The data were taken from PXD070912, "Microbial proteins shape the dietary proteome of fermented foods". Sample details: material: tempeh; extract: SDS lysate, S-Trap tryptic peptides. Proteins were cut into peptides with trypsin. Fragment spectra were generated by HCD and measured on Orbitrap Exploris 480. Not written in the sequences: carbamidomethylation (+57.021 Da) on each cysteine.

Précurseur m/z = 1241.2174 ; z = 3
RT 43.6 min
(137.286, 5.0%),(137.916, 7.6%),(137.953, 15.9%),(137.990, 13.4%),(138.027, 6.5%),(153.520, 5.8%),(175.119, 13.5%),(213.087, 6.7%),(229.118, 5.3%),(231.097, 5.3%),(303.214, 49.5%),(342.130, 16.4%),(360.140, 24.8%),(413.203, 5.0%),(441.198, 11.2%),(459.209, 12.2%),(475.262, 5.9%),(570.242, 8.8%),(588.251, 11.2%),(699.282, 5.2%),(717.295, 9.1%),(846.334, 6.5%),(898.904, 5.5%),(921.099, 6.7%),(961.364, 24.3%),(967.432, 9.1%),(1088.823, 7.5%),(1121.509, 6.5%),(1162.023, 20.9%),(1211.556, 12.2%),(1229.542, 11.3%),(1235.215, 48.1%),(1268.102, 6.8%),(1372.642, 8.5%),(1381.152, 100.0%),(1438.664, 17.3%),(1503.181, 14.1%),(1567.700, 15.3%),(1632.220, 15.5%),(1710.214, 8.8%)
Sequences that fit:
1. ETEVEEEDPELVTCKHQCQQQQQYTEGDKR (0.99)
Modifications: only the fixed ones
Elemental formula: C151H237N45O61S2
Matched intensity: 84%
Backbone bonds with an ion: 15 of 29
Neutral mass: 3720.630 Da
Marked peaks:
- y1, 175.119
- b2-H2O, 213.087
- internal-EV, 229.118
- b2, 231.097
- y2, 303.214
- b3-H2O, 342.130
- b3, 360.140
- b4-H2O, 441.198
- b4, 459.209
- y4, 475.262
- b5-H2O, 570.242
- b5, 588.251
- b6-H2O, 699.282
- b6, 717.295
- b7, 846.334
- y14++, 898.904
- b8, 961.364
- y15++, 967.432
- y27+++, 1121.509
- y18++, 1162.023
- y19++, 1211.556
- prec-H2O+++, 1235.215
- y20++, 1268.102
- y22++, 1381.152
- y23++, 1438.664
- y24++, 1503.181
- y25++, 1567.700
- y26++, 1632.220
- b28++, 1710.214